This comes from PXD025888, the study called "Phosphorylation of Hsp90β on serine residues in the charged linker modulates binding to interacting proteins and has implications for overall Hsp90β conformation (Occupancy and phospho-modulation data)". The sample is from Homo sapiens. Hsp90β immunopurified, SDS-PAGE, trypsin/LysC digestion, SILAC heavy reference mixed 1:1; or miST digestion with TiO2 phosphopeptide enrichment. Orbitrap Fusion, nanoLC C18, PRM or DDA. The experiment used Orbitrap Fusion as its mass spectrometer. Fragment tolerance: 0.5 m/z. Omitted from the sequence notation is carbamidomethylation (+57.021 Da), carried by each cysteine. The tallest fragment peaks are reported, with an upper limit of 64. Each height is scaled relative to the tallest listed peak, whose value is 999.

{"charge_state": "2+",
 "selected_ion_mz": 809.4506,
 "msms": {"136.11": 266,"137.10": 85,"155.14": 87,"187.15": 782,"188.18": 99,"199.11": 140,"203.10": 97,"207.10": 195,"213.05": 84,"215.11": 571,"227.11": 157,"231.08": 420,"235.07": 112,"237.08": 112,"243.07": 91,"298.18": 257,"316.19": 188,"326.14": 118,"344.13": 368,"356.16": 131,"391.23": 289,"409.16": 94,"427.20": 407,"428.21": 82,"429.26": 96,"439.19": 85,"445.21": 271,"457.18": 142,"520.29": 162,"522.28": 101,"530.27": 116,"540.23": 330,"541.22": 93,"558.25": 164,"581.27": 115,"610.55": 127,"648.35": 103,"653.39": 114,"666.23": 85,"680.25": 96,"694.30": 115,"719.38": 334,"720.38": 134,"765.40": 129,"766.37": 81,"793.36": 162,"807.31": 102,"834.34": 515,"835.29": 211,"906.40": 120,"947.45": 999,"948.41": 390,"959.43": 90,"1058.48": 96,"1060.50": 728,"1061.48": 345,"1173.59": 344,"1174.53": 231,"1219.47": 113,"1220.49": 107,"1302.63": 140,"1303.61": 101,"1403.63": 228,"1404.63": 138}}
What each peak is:
ion	m/z
y1 +K(+8.01)	155.14
y3 +HV	391.23
y4 +E	520.29
y5 +Q	648.35
y6 +A	719.38
y7 +D	834.34
y8 +L	947.45
y9 +I	1060.50
y10 +L	1173.59
y11 +E	1302.63
y12 +T	1403.63
b2 +TL	215.11
b3 +T	316.19
b4 +E	445.21
b5 +L	558.25
y2-NH3	237.08
b3-H2O	298.18
b4-H2O	427.20
b5-H2O	540.23
b6-H2O	653.39
a2	187.15
a5	530.27
b4-H2O iso1	428.21
b5-H2O iso1	541.22
y6 iso1	720.38
y7 iso1	835.29
y8 iso1	948.41
y9 iso1	1061.48
y10 iso1	1174.53
y11 iso1	1303.61
y12 iso1	1404.63
Sequences that fit:
1. TLTELILDAQEHVK(+8.01)	99%
PTMs: a heavy SILAC label on K14 | Elemental formula: C65[13C]6H120N16[15N]2O24 | Precursor mass error: +0.1 ppm | Share of listed intensity explained: 67% | Bond coverage: 11 of 13 | Source protein: Nucleolar transcription factor 1 (UBTF, P17480) | Species: Homo sapiens | Measured neutral mass: 1616.887 Da | Order not shown by the fragments: T1-L2, H12-V13